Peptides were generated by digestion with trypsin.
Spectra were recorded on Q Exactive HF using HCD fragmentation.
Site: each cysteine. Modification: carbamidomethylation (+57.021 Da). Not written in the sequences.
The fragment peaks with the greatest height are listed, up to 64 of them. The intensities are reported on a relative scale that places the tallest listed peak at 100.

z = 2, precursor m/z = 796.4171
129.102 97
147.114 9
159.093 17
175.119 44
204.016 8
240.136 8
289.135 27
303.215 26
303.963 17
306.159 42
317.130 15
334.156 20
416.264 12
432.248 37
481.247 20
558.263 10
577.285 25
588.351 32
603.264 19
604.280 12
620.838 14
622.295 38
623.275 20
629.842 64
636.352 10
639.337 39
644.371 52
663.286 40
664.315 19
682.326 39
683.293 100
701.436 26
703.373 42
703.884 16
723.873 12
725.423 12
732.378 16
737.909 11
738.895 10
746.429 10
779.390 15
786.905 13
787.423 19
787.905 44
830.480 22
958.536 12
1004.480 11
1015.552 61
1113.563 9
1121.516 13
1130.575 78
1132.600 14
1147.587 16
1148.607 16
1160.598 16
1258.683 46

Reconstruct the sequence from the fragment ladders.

The precursor at m/z 796.4171, charge 2+, has a neutral mass of 1590.820 Da.

Beginning at water plus a proton (19.018), read the y ions from the C-terminus:
y1 147.114: +128.096 = K
y? 432.248: +285.134 = tentatively E + R, or V + W, order unknown
y? 588.351: +156.103 = R
y? 701.436: +113.085 = L/I
y? 830.480: +129.044 = E
y? 958.536: +128.056 = Q
y? 1015.552: +57.016 = G
y? 1130.575: +115.023 = a mass that would fit D
y? 1258.683: +128.108 = K
Last y -> MH+ (whole peptide): 333.14 = tentatively F + W, order unknown

We read the b series from the N-terminus, starting from a proton (1.007):
b2 334.156: +333.149 = tentatively F + W, order unknown
b4 577.285: +243.129 = tentatively D + K, or R + S, order unknown
b? 1004.480: +427.195 = an unresolved gap
b? 1160.598: +156.118 = R

So far the sequence reads [333.149 Da]K[115.023 Da]GQELR[285.134 Da]K, with masses in place of the unread parts. L is written for L/I.

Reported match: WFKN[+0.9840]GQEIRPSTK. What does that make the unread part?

The gap of 333.149 is WF, calculated 333.148.
The gap of 115.023 is N[+0.9840], calculated 115.027.
The gap of 285.134 is PST, calculated 285.132.
Whole peptide: calculated 1590.815 Da, measured 1590.820.

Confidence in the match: confident, 99%
Explained peaks: y1-H2O = 129.10 | y1 = 147.11 | Imm-W = 159.09 | a2 = 306.16 | b2 = 334.16 | y4 = 432.25 | b4 = 577.29 | y5 = 588.35 | y11-H2O^2 = 620.84 | y11^2 = 629.84 | b11-NH3^2 = 664.32 | y6 = 701.44 | y12^2 = 703.37 | p-H2O^2 = 787.42 | p-NH3^2 = 787.91 | y7 = 830.48 | y8 = 958.54 | b8 = 1004.48 | y9 = 1015.55 | y10-NH3 = 1113.56 | y10 = 1130.58 | a9 = 1132.60 | b9 = 1160.60 | y11 = 1258.68